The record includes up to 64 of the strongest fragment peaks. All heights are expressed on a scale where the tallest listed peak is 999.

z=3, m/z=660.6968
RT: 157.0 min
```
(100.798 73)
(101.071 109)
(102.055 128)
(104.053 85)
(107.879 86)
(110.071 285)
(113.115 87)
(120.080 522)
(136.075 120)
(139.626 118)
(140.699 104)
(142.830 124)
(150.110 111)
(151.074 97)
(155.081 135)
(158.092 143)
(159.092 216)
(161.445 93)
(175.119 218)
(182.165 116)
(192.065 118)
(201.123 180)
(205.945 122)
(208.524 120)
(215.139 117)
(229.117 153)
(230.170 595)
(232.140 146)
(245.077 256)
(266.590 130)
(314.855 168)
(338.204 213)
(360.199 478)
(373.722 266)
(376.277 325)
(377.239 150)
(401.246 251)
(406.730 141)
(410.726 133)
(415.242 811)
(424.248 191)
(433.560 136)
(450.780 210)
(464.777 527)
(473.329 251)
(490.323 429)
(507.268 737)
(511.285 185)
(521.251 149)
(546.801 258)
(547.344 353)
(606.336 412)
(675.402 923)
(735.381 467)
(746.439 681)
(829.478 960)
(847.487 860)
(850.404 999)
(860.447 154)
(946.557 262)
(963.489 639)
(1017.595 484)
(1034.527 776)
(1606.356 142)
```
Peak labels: y1 +R 175.119, y2 +G 232.140, y4 +GA 360.199, y5 +F 507.268, y6 +V 606.336, y7 +E 735.381, y8 +D 850.404, y9 +L 963.489, y10 +A 1034.527, b1 +(tmt)-F 377.239, b2 +L 490.323, b3 +G 547.344, b4 +Q 675.402, b5 +A 746.439, b6 +T 847.487, b7 +V 946.557, b8 +A 1017.595, y1-NH3 158.092, b6-H2O 829.478, internal-TV 201.123, internal-LD 229.117, internal-DE 245.077, immonium Q 101.071, immonium E 102.055, immonium F 120.080, cleaved tag 230.170
Proposed peptide: (tmt)-FLGQATVALDEVFGAGR, probability 0.99
PTMs: a TMT 6/10/11-plex tag on the N-terminus | Molecular formula: C87[13C]4H143N22[15N]O26 | Calculated monoisotopic mass: 1979.0679 Da | Explained intensity: 63% | Cleavages seen: 15 of 16 | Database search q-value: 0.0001 | From protein: RAB11 family interacting protein 5 (RAB11FIP5, A0ABI7XL84) | Organism: Felis catus | Neutral mass: 1979.069 Da

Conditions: organism=Felis catus. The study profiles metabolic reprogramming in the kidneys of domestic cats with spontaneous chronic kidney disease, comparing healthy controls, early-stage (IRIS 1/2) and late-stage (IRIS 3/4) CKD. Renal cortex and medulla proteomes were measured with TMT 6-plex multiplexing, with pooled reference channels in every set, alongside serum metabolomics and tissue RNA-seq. Digestion: trypsin. Spectra from Orbitrap Fusion Lumos.